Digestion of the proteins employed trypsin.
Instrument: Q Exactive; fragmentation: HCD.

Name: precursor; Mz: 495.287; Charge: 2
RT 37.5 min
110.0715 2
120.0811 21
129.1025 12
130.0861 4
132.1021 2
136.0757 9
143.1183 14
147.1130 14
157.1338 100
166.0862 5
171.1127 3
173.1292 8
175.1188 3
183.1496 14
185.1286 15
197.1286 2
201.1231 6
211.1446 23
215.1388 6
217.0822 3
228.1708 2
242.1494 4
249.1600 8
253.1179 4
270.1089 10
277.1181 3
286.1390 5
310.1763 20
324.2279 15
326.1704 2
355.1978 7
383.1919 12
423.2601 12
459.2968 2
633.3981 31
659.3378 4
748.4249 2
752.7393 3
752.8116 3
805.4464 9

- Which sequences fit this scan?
  1. ALGDPLLYK, probability 0.99

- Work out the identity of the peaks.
  * 147.1130 = y1
* 310.1763 = y2
* 423.2601 = y3
* 633.3981 = y5
* 748.4249 = y6
* 805.4464 = y7
* 185.1286 = b2
* 242.1494 = b3
* 129.1025 = y1-H2O
* 130.0861 = y1-NH3
* 157.1338 = a2
* 143.1183 = internal LG-CO
* 171.1127 = internal LG
* 183.1496 = internal PL-CO
* 211.1446 = internal PL
* 270.1089 = internal GDP
* 286.1390 = internal LGD
* 324.2279 = internal PLL
* 326.1704 = internal DPL
* 383.1919 = internal LGDP
* 136.0757 = imm(Y)

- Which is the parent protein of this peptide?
  Hypoxia up-regulated protein 1 (A0A1I8IAH5), residues 1694 to 1702 (other genes whose proteins hold it: 5).

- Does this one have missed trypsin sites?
  No site was missed.

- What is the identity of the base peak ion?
  Peak m/z 157.1338 -> a2: the first 2 residues (AL), charge 1+, minus CO.